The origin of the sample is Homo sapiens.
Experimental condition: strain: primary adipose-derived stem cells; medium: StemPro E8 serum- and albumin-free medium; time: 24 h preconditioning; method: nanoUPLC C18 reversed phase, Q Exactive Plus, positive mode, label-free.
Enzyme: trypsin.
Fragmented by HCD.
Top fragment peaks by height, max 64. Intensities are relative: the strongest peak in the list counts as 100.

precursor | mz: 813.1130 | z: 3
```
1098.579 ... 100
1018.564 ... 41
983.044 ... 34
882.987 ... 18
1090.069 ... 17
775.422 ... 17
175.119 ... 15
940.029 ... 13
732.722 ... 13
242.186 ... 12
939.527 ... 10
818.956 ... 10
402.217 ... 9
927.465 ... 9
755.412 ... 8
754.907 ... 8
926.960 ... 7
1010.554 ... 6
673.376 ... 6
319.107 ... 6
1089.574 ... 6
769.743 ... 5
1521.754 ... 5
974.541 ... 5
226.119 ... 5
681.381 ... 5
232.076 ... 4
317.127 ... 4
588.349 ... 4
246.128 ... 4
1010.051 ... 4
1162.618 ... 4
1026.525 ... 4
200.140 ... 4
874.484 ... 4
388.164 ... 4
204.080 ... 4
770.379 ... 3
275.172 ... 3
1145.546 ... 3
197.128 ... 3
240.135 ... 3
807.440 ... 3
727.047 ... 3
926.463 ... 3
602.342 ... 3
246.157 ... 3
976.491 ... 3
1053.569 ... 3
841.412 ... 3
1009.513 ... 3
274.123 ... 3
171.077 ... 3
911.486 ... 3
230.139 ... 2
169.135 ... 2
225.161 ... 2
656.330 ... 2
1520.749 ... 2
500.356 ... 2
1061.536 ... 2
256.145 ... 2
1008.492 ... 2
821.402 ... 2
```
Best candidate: LKC(cam)ASLQKFGERAFKAWAVAR (almost certain)
Modifications: carbamidomethylation on C3
Monoisotopic mass: 2436.3212 Da
Mass error: -1.7 ppm
Explained intensity: 78%
Bonds covered: 14 of 20
Protein: Albumin (ALB, P02768)
Location: 222-242
Neutral mass: 2436.317 Da
Peaks accounted for:
175.119	y1
200.140	internal KA
204.080	internal C(cam)A-CO
225.161	b2-NH3
232.076	internal C(cam)A
242.186	b2
246.157	y2
319.107	internal C(cam)AS
402.217	b3
588.349	y10^2+
602.342	y5
673.376	b6
681.381	y12^2+
732.722	y19^3+
754.907	y13^2+
755.412	y13^2+ M+1
775.422	y20^3+
807.440	parent-NH3^3+
818.956	y14^2+
882.987	b15^2+
939.527	y16^2+
940.029	y16^2+ M+1
974.541	y17-NH3^2+
983.044	y17^2+
1010.051	y18-NH3^2+
1010.554	y18-NH3^2+ M+1
1018.564	y18^2+
1089.574	y19-H2O^2+
1090.069	y19-NH3^2+
1098.579	y19^2+
1162.618	y20^2+